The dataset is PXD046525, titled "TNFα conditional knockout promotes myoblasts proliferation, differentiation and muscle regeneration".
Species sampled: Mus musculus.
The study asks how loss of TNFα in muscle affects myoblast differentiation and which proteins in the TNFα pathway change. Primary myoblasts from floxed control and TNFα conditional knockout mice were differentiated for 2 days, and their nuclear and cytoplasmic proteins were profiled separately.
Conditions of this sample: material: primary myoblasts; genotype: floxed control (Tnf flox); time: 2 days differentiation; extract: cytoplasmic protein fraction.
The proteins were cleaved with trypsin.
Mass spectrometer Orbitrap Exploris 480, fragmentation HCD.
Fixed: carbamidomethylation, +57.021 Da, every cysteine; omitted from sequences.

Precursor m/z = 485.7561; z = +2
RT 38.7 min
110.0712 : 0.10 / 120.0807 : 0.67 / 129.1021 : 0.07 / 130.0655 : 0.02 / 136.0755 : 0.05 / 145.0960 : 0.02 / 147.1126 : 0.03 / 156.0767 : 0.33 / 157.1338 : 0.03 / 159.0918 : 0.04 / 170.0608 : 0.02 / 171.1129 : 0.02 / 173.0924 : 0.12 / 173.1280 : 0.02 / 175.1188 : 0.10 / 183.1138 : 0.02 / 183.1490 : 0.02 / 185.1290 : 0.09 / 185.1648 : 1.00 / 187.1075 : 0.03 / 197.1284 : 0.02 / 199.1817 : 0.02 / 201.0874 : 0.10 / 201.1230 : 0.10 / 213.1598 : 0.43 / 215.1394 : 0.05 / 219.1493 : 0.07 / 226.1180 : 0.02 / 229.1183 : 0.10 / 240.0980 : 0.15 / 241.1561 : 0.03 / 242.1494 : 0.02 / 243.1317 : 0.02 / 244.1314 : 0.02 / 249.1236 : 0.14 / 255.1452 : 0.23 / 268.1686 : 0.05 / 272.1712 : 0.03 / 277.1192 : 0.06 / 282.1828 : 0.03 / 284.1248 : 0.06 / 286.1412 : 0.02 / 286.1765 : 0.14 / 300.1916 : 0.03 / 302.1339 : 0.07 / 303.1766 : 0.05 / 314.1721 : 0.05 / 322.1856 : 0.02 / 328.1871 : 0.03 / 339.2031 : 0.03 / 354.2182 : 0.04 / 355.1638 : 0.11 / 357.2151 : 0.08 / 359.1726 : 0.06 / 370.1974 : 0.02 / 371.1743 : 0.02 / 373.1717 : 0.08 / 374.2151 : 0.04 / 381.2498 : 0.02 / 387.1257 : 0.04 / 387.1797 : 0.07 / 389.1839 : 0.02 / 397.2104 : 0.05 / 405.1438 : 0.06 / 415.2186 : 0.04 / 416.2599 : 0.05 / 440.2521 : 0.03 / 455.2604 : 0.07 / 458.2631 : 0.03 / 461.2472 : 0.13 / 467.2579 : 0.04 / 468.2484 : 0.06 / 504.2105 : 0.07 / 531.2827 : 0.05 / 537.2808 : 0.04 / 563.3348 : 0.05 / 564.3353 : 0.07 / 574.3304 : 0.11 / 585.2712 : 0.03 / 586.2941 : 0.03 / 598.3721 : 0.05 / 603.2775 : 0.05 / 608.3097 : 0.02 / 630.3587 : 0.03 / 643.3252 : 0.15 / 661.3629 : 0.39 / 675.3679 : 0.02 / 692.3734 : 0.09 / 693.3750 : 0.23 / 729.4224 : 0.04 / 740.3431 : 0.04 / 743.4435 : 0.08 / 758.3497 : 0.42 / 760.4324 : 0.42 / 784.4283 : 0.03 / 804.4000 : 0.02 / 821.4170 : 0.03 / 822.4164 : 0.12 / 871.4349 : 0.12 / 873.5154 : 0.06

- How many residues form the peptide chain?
  Peptide length = 9 residues.

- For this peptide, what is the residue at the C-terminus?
  H, that is, histidine.

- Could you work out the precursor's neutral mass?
  969.498 Da, obtained as 2 × (m/z − 1.00728).

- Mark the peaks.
  m/z 156.08: y1
m/z 255.15: y2
m/z 455.26: y4
m/z 643.33: y6
m/z 758.35: y7
m/z 871.43: y8
m/z 213.16: b2
m/z 328.19: b3
m/z 740.34: y7-H2O
m/z 185.16: a2
m/z 300.19: a3
m/z 286.14: internal-LDG
m/z 389.18: internal-GMTV
m/z 405.14: internal-DGMT
m/z 110.07: imm(H)

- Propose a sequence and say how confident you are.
  VLDGMTVVH
Assignment confidence: 99%